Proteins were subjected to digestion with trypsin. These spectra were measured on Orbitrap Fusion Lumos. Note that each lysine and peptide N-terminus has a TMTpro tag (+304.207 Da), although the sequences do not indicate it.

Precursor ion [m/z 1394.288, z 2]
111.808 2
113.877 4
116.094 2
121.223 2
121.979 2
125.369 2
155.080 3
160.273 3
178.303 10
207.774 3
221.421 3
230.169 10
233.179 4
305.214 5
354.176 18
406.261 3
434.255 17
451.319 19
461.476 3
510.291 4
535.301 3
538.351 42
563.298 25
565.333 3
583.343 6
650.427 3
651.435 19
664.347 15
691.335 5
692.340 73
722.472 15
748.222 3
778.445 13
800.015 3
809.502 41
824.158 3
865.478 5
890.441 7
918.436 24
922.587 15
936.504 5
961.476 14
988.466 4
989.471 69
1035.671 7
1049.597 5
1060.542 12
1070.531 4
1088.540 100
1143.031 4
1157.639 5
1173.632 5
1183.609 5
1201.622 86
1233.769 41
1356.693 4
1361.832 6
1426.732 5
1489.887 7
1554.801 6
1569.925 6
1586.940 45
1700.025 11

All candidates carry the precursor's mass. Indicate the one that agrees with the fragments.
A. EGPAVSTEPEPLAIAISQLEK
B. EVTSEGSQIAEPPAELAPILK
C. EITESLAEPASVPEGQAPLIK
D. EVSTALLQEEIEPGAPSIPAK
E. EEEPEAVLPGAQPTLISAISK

Answer: E (EEEPEAVLPGAQPTLISAISK).

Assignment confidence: very high
Labelled peaks: y1+ (451.319); y2+ (538.351); y3+ (651.435); y4+ (722.472); y5+ (809.502); y6+ (922.587); y7+ (1035.671); y9+ (1233.769); y10+ (1361.832); y12+ (1489.887); y13+ (1586.940); y14+ (1700.025); b1+ (434.255); b2+ (563.298); b3+ (692.340); b5+ (918.436); b6+ (989.471); b7+ (1088.540); b8+ (1201.622); b11+ (1426.732); b12+ (1554.801); y13-NH3+ (1569.925); b7-H2O+ (1070.531); b8-H2O+ (1183.609); a1+ (406.261); a2+ (535.301); a3+ (664.347); a5+ (890.441); a6+ (961.476); a7+ (1060.542); a8+ (1173.632); internal-PG (155.080); internal-PGAQ (354.176); internal-PEAVL (510.291); internal-PTLISA (583.343); whole tag (305.214)